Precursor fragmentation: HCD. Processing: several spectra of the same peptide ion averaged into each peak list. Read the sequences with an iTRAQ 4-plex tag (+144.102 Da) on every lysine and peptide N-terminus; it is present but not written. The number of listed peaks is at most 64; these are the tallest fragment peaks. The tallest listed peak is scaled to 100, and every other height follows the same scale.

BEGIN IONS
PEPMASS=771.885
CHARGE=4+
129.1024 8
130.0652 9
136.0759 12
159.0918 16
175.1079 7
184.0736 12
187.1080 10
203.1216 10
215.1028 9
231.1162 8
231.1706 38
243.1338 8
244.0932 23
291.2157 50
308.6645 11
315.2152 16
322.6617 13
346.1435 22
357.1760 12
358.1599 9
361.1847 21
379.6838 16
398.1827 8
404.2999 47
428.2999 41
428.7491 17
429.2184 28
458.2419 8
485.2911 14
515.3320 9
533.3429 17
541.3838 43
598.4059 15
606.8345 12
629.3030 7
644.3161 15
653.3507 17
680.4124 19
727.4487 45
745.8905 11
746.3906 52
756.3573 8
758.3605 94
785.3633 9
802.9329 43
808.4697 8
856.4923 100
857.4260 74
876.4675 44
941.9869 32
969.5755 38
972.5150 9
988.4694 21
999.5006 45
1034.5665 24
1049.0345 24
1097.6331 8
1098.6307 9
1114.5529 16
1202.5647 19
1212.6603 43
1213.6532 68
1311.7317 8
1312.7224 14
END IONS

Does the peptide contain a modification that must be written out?
No, nothing to report.

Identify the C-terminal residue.
K, that is, lysine.

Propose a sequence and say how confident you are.
SEPWNVMVDMFLWRDPEQFELK, 0.99

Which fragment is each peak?
291.2157 y1
404.2999 y2
533.3429 y3
680.4124 y4
808.4697 y5
1034.5665 y7
653.3507 y9(2+)
746.3906 y10(2+)
802.9329 y11(2+)
876.4675 y12(2+)
941.9869 y13(2+)
999.5006 y14(2+)
1049.0345 y15(2+)
1114.5529 y16(2+)
361.1847 b2
458.2419 b3
644.3161 b4
758.3605 b5
857.4260 b6
988.4694 b7
1202.5647 b9
515.3320 y3-H2O
187.1080 int(VD-CO)
203.1216 int(VM-CO)
215.1028 int(VD)
231.1162 int(VM)
243.1338 int(EL)
346.1435 int(MVD)
398.1827 int(PWN)
159.0918 Imm-W

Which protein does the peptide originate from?
Small ribosomal subunit protein uS2 (RPS2, Q8IJD4), residues 191 to 212.

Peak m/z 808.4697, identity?
The ion y5 accounts for m/z 808.4697: the last 5 residues (QFELK), charge 1+.

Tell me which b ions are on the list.
b2, b3, b4, b5, b6, b7 and b9.